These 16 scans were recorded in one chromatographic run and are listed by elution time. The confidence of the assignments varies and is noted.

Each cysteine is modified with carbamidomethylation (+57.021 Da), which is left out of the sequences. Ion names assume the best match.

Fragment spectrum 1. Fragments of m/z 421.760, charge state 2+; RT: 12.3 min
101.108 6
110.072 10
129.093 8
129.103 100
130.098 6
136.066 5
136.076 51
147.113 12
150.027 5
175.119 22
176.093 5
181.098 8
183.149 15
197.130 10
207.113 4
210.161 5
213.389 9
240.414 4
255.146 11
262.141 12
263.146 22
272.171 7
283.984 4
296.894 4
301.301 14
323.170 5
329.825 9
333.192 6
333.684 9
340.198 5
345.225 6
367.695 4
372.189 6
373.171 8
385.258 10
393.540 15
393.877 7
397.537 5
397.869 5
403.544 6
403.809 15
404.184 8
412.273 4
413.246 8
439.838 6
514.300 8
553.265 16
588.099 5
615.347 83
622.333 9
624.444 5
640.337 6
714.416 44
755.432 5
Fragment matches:
ion	m/z
y1	175.12
y2	272.17
y3	385.26
y4	514.30
y5	615.35
y6	714.42
y2-NH3	255.15
b2-H2O	210.16
a1	101.11
p-NH3²⁺	413.25
Likeliest peptide: KVTELPR
Confidence: 0.99
Other candidates: none in contention
Modified residues: none; Termini: one end was not made by the enzyme

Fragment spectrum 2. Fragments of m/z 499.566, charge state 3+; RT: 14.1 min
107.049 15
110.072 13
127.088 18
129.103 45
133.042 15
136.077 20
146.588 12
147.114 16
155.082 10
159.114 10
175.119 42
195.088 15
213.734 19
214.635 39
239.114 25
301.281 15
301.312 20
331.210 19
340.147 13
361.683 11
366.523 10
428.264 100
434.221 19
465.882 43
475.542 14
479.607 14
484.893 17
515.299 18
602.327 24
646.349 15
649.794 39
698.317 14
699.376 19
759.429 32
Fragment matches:
ion	m/z
y1	175.12
y3	331.21
y4	428.26
y4²⁺	214.64
y5	515.30
y6	602.33
y8²⁺	434.22
y12²⁺	649.79
y13²⁺	698.32
y13³⁺	465.88
int(PG-CO)	127.09
int(PG)	155.08
Imm-C(cam)	133.04
Likeliest peptide: TPCVGDKDSSPGVR plus a sodium ion in place of a proton (+21.982 Da), site not determined
Confidence: 0.90
Other candidates: none in contention

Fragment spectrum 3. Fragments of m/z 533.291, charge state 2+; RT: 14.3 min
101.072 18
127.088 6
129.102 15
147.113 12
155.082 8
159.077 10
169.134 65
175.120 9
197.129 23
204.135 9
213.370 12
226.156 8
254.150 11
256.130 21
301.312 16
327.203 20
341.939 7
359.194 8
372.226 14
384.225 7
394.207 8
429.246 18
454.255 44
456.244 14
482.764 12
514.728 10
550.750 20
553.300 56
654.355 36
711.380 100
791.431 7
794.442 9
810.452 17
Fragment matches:
ion	m/z
y1	147.11
y2	204.14
y4	372.23
y5	429.25
y7	654.36
y8	711.38
y9	810.45
y10²⁺	454.26
y11²⁺	482.76
b2	159.08
b3	256.13
y1-H2O	129.10
b5-H2O	394.21
int(GP-CO)	127.09
int(GP)	155.08
int(PV-CO)	169.13
int(PV)	197.13
int(GPV)	254.15
Imm-Q	101.07
Likeliest peptide: TGPVGPQGPAGK
Confidence: 0.99
Other candidates: none in contention
Modified residues: none

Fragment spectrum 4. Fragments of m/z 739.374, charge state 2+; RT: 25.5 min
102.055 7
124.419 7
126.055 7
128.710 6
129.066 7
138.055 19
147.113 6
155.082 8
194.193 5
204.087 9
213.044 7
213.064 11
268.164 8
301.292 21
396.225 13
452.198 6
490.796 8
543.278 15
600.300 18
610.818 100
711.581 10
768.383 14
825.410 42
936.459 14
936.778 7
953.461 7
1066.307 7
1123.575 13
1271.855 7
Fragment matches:
ion	m/z
y1	147.11
y5	543.28
y6	600.30
y8	768.38
y9	825.41
y10	953.46
y12	1123.58
y13²⁺	610.82
b2	129.07
int(PG)	155.08
int(PGL)	268.16
int(PGLQ)	396.23
Imm-E	102.06
Likeliest peptide: AGEPGLQGPAGPP[+15.9949]GEK
Confidence: 0.70
Other candidates: none in contention

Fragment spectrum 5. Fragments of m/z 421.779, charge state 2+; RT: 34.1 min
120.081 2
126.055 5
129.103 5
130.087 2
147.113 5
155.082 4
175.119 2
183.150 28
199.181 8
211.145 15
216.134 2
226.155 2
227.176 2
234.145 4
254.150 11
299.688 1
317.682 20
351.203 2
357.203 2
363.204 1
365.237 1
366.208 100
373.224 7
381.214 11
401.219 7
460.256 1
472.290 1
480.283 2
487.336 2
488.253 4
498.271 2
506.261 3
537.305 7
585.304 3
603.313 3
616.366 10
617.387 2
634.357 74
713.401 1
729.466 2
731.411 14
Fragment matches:
ion	m/z
y1	147.11
y4	487.34
y6	729.47
y6²⁺	365.24
b2	227.18
y1-H2O	129.10
y1-NH3	130.09
y5-H2O²⁺	299.69
a2	199.18
Likeliest peptide: IIEARLK
Confidence: 0.10
Other candidates: ILEALRK (0.10); ILELARK (0.10)
More than one peptide fits the precursor and some of the fragments.

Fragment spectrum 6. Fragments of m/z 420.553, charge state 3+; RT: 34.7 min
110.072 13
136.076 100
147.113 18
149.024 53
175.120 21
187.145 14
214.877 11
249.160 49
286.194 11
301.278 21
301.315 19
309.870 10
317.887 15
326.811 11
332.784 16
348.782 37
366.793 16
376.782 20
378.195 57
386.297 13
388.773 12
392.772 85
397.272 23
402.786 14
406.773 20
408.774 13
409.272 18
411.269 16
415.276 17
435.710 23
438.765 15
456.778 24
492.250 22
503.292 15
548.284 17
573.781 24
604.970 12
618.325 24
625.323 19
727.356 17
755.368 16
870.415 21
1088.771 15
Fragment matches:
ion	m/z
y1	175.12
y4	503.29
y5	618.33
y6	755.37
y6²⁺	378.20
y7	870.42
y7²⁺	435.71
y8²⁺	492.25
y9²⁺	573.78
a2	249.16
Imm-H	110.07
Imm-Y	136.08
Likeliest peptide: LYLDHN[+0.9840]NLTR
Confidence: 0.80
Other candidates: none in contention

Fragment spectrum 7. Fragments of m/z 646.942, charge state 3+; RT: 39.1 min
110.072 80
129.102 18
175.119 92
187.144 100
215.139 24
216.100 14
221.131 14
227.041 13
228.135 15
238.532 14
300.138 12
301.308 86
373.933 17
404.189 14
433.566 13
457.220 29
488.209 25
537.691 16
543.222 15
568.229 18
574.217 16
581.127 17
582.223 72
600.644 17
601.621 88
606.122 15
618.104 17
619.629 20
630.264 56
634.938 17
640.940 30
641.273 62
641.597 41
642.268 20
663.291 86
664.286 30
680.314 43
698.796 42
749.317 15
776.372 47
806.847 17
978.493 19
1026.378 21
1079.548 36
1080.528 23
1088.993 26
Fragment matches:
ion	m/z
y1	175.12
y3	404.19
y5	663.29
y6	776.37
y7²⁺	457.22
y10²⁺	630.26
y11²⁺	698.80
y12²⁺	749.32
b5	543.22
b9	1026.38
b10²⁺	582.22
p-H2O³⁺	640.94
Imm-H	110.07
p-H2O³⁺ M+1	641.27
Likeliest peptide: CALN[-17.0265]THGCEHICVNDR
Confidence: 0.70
Other candidates: none in contention

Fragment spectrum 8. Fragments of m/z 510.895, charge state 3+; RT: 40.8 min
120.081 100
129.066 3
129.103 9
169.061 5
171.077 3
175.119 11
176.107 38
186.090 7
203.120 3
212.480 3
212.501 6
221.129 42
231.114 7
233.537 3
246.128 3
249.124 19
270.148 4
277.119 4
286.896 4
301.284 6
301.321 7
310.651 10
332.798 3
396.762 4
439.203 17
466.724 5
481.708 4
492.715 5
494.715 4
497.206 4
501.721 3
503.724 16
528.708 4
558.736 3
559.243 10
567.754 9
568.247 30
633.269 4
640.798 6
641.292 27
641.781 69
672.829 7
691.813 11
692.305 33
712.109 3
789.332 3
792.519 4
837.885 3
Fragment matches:
ion	m/z
y1	175.12
y3²⁺	246.13
y4²⁺	310.65
y7²⁺	439.20
y8²⁺	503.72
y9²⁺	568.25
y10²⁺	641.78
y11²⁺	692.31
b2	249.12
y6-NH3	789.33
y8-H2O²⁺	494.72
y9-H2O²⁺	559.24
y10-NH3²⁺	633.27
b2-H2O	231.11
a2	221.13
int(FQ[+0.9840])	277.12
Imm-F	120.08
Likeliest peptide: FTFQ[+0.9840]EAAN[+0.9840]ECRR
Confidence: 0.98
Other candidates: none in contention
Modified residues: deamidation on Q4 and deamidation on N8

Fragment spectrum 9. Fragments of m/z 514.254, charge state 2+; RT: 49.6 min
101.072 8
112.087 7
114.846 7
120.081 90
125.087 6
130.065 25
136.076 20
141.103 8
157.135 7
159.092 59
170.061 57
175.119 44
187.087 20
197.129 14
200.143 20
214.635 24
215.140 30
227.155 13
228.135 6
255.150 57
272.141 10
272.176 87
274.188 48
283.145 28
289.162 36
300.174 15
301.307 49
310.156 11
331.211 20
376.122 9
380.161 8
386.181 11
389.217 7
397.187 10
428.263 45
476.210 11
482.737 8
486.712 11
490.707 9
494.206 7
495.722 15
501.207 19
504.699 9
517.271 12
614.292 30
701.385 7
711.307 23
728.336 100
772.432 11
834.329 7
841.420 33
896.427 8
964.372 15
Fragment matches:
ion	m/z
y1	175.12
y2	289.16
y3	386.18
y4	501.21
y5	614.29
y6	728.34
y7	841.42
b2	300.17
y6-NH3	711.31
b3-NH3	397.19
a2	272.18
Imm-R-NH3	112.09
Imm-W	159.09
Likeliest peptide: WINLDN[-17.0265]NR
Confidence: 0.50
Other candidates: WINLDNN[-17.0265]R (0.25)
Localization is not certain.

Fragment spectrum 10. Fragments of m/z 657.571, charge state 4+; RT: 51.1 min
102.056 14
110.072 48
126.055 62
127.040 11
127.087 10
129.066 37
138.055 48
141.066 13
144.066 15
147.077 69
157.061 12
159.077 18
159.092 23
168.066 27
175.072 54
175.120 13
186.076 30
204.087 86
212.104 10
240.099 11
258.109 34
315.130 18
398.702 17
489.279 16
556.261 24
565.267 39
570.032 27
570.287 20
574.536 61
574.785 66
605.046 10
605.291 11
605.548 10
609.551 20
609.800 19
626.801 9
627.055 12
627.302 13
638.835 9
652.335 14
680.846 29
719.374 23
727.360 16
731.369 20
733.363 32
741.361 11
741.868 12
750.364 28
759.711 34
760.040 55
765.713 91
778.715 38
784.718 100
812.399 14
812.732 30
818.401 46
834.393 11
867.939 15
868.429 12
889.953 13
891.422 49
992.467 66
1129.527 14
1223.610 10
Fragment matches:
ion	m/z
y1	175.12
y4	489.28
y6	719.37
y7	834.39
y8	891.42
y9	992.47
y10	1129.53
y10²⁺	565.27
y13²⁺	750.36
y19³⁺	733.36
y20³⁺	765.71
y21³⁺	784.72
b2	175.07
b15²⁺	818.40
b2-H2O	157.06
b3-H2O	258.11
b4-H2O	315.13
b11-NH3²⁺	556.26
b14-NH3²⁺	741.36
a2	147.08
int(TG-H2O)	141.07
int(TG)	159.08
int(GPG)	212.10
Imm-E	102.06
Imm-H	110.07
Imm-W	159.09
b14-NH3²⁺ M+1	741.87
Likeliest peptide: SSTGPGEQLRN[+0.9840]ALWHTGDTESQVR
Confidence: 0.80
Other candidates: SSTGPGEQ[+0.9840]LRNALWHTGDTESQVR (0.10)
Localization is not certain.

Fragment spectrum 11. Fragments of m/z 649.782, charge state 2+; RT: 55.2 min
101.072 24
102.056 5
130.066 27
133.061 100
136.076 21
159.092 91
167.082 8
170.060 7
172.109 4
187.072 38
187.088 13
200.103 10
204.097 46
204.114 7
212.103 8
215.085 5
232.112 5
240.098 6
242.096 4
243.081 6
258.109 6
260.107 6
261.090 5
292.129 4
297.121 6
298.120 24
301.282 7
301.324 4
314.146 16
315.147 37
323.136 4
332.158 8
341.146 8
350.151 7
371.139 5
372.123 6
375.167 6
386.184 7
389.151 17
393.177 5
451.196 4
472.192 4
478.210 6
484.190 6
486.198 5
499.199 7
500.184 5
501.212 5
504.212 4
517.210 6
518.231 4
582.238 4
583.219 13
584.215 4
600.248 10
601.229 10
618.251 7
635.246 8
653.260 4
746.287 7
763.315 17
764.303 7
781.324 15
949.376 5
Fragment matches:
ion	m/z
y1	133.06
y2	204.10
y3	332.16
y4	518.23
b2	260.11
b3	389.15
b4	517.21
b5	618.25
b6	781.32
y2-NH3	187.07
y3-H2O	314.15
y4-NH3	501.21
b2-H2O	242.10
b2-NH3	243.08
b3-H2O	371.14
b3-NH3	372.12
b4-H2O	499.20
b4-NH3	500.18
b5-H2O	600.25
b5-NH3	601.23
b6-H2O	763.32
b6-NH3	764.30
a1	101.07
a2	232.11
int(QA-CO)	172.11
int(QA)	200.10
int(EQ-H2O)	240.10
int(EQ)	258.11
int(ME)	261.09
int(WQ)	315.15
int(YW)	350.15
int(QTY-H2O)	375.17
int(WQA)	386.18
int(QTY)	393.18
int(TYW)	451.20
int(YWQ)	478.21
Imm-E	102.06
Imm-Y	136.08
Imm-W	159.09
Likeliest peptide: QMEQTYWQAN
Confidence: 0.99
Other candidates: none in contention
Modified residues: none; Termini: one end was not made by the enzyme

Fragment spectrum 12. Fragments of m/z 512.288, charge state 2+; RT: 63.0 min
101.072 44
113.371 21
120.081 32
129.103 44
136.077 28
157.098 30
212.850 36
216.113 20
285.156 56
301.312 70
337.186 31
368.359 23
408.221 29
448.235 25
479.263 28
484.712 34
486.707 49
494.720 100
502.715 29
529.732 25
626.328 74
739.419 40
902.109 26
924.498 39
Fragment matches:
ion	m/z
y2	337.19
y3	408.22
y4	479.26
y5	626.33
y6	739.42
y8	924.50
b2	157.10
b3	285.16
a2	129.10
Imm-Q	101.07
Imm-F	120.08
Likeliest peptide: VGQIFAAW[+3.9949]K
Confidence: 0.85
Other candidates: VGQLFAAW[+3.9949]K (0.05)
These differ only by I and L, which have the same mass.
Modified residues: oxidation to kynurenine on W8

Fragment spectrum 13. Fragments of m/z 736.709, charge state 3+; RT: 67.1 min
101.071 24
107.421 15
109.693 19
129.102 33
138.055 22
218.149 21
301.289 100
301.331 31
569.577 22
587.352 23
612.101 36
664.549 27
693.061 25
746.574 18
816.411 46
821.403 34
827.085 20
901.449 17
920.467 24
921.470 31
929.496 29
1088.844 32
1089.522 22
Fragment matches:
ion	m/z
y2	218.15
y6	587.35
y8	816.41
y9	929.50
y10	1089.52
b7	821.40
b8	920.47
y1-H2O	129.10
Imm-Q	101.07
Likeliest peptide: KLTYDEAVQACLNDGAQIAK
Confidence: 0.90
Other candidates: none in contention
Modified residues: only the fixed ones; Termini: one end was not made by the enzyme

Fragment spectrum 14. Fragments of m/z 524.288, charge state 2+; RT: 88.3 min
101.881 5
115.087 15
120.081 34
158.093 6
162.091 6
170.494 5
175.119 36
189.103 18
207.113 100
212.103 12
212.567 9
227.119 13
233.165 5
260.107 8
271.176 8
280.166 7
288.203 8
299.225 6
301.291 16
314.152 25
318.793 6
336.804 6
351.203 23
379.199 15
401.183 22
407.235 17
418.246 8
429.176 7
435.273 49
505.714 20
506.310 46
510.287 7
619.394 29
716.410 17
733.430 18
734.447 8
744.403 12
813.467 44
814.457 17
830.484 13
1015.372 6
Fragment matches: no assignments
Likeliest peptide: no peptide assigned

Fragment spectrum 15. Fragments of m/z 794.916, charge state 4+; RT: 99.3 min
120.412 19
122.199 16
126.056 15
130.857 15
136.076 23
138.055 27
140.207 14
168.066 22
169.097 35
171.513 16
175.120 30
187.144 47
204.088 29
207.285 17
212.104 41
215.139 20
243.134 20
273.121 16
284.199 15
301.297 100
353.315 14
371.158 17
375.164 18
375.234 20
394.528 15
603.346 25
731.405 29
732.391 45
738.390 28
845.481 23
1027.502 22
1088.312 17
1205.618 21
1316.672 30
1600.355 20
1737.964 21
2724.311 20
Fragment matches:
ion	m/z
y1	175.12
y3	375.23
y5	603.35
y6	732.39
y7	845.48
y12	1316.67
b11	1205.62
int(NSA)	273.12
int(PSDA)	371.16
int(PNY)	375.16
Imm-Y	136.08
Likeliest peptide: VNSAYQDKVSLPNYPAIPSDATLEVQ[+0.9840]SLR
Confidence: 0.85
Other candidates: none in contention
Modified residues: deamidation on Q26

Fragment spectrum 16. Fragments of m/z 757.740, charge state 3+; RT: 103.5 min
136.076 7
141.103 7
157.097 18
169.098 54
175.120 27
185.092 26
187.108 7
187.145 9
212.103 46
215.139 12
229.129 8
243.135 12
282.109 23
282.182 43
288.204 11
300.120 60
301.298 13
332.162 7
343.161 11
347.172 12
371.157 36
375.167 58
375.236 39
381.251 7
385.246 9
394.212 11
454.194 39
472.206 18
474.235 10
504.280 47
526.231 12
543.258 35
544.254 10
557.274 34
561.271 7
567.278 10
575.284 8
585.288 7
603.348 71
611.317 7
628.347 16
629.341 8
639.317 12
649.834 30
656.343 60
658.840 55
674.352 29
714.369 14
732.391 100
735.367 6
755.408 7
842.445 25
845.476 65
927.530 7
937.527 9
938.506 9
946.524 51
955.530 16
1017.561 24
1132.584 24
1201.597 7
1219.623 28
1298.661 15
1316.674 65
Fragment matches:
ion	m/z
y1	175.12
y2	288.20
y3	375.24
y4	504.28
y5	603.35
y6	732.39
y7	845.48
y8	946.52
y9	1017.56
y10	1132.58
y11	1219.62
y12	1316.67
y12²⁺	658.84
b2	187.11
b6	674.35
b8	842.45
b9	955.53
y12-H2O	1298.66
y12-H2O²⁺	649.83
b2-H2O	169.10
b3-H2O	282.18
b6-H2O	656.34
b9-NH3	938.51
a9	927.53
int(PS-CO)	157.10
int(PS)	185.09
int(TL-CO)	187.15
int(PN)	212.10
int(TL)	215.14
int(LE)	243.14
int(PSD-H2O)	282.11
int(PSD)	300.12
int(YPA)	332.16
int(PSDA)	371.16
int(PNY)	375.17
int(PSDAT)	472.21
int(PNYPA)	543.26
int(PSDATL)	585.29
Imm-Y	136.08
Likeliest peptide: VSLPNYPAIPSDATLEVQ[+0.9840]SLR
Confidence: 0.99
Other candidates: none in contention
Modified residues: deamidation on Q18

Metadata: Origin (species): Homo sapiens. Recorded for this sample: material: articular cartilage; clinical group: normal (Collins grade 0-1); treatment: no treatment; time: 21 days culture; medium: low-glucose phenol red-free DMEM. The sample was digested using trypsin. Tandem mass spectra were obtained on Q Exactive HF-X by means of HCD fragmentation.